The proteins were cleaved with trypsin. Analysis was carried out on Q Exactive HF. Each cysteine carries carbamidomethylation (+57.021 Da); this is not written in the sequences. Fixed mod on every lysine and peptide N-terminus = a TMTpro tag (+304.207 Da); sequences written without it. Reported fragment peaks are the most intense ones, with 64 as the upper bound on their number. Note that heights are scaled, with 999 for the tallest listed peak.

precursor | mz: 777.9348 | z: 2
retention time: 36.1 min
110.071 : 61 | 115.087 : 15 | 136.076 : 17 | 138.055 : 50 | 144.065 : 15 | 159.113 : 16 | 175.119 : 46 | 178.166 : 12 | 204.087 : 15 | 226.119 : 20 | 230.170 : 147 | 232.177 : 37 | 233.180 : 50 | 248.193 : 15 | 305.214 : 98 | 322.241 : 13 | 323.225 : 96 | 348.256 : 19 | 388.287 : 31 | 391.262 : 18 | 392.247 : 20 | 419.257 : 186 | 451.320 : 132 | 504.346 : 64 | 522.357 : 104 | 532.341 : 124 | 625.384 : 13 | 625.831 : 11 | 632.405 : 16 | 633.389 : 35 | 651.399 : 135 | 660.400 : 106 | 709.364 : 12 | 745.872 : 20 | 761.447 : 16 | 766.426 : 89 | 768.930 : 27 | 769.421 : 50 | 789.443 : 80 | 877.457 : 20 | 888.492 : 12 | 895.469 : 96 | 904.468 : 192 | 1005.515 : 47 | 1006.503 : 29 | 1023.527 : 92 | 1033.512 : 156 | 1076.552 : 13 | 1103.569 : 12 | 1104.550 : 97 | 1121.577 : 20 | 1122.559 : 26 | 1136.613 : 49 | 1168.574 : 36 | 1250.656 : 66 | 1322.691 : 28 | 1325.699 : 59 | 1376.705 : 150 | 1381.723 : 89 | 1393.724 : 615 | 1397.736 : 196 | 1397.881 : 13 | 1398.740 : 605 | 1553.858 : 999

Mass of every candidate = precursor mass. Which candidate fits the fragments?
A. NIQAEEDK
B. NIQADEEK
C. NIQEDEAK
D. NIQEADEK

C, NIQEDEAK.

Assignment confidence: confident, 99%
Assigned peaks: 904.468 -> b5+, 419.257 -> b1+, 1033.512 -> b6+, 651.399 -> y3+, 451.320 -> y1+, 532.341 -> b2+, 660.400 -> b3+, 522.357 -> y2+, 305.214 -> whole tag, 1104.550 -> b7+, 895.469 -> y5+, 1023.527 -> y6+, 766.426 -> y4+, 789.443 -> b4+, 504.346 -> a2+, 769.421 -> precursor-NH3++, 1136.613 -> y7+, 1005.515 -> y6-H2O+, 633.389 -> y3-H2O+, 1006.503 -> y6-NH3+, 768.930 -> precursor-H2O++, 877.457 -> y5-H2O+, 391.262 -> a1+, 632.405 -> a3+, 761.447 -> a4+, 1076.552 -> a7+